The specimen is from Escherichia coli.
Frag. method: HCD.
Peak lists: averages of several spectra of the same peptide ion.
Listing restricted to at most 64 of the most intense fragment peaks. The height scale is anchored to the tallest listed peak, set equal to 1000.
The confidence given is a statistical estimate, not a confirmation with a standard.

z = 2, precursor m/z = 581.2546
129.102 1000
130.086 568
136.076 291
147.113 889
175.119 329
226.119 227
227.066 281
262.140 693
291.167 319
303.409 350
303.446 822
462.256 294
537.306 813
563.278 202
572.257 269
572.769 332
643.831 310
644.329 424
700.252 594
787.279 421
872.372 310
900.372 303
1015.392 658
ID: Q[-17.0265]DRDSDSLDK (secure)
Mods: cyclisation to pyroglutamate on Q1
Calculated monoisotopic mass: 1160.4946 Da
Intensity explained: 62%
Source protein: Colicin I receptor (cirA, P17315)
Position in protein: 260-269
Stretches of unproven order: Q1-D2, R3-D6
Ion assignments:
129.102 1000 y1-H2O
130.086 568 y1-NH3
136.076 291 ?
147.113 889 y1
175.119 329 ?
226.119 227 ?
227.066 281 b2
262.140 693 y2
291.167 319 ?
303.409 350 ?
303.446 822 ?
462.256 294 y4
537.306 813 ?
563.278 202 ?
572.257 269 parent-H2O++
572.769 332 parent-H2O++ M+1
643.831 310 ?
644.329 424 ?
700.252 594 b6
787.279 421 b7
872.372 310 a8
900.372 303 b8
1015.392 658 b9